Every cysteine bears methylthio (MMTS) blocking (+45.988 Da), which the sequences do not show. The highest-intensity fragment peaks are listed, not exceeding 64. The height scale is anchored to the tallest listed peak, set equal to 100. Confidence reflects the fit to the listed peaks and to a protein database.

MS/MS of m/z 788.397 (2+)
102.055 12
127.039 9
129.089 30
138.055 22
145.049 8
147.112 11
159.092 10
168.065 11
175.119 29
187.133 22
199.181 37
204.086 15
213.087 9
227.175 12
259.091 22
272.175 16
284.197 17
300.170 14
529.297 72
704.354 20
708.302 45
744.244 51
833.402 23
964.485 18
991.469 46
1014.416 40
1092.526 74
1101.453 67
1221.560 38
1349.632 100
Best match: ILGAETSAELEETGR (near certain)
Theoretical neutral mass: 1574.7788 Da; Share of listed intensity explained: 48%; Bond coverage: 8 of 14; Order taken from the database: S7-A8, L10-G14
What each peak is: E immonium 102.055; y1+ 175.119; a2+ 199.181; b2+ 227.175; internal EE 259.091; b3+ 284.197; y6+ 704.354; y7+ 833.402; y9+ 991.469; y10+ 1092.526; y11+ 1221.560; y13+ 1349.632

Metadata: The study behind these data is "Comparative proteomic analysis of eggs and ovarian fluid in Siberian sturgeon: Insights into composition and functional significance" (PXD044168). Organism: Acipenser baerii. Comparative proteomic study of eggs and ovarian fluid collected from the same five hormonally stimulated Siberian sturgeon females in the spawning season. The aim was to characterise the protein composition of both materials and identify differentially abundant proteins and their functions. The proteins underwent trypsin digestion. Tandem mass spectra were obtained on Orbitrap Exploris 480.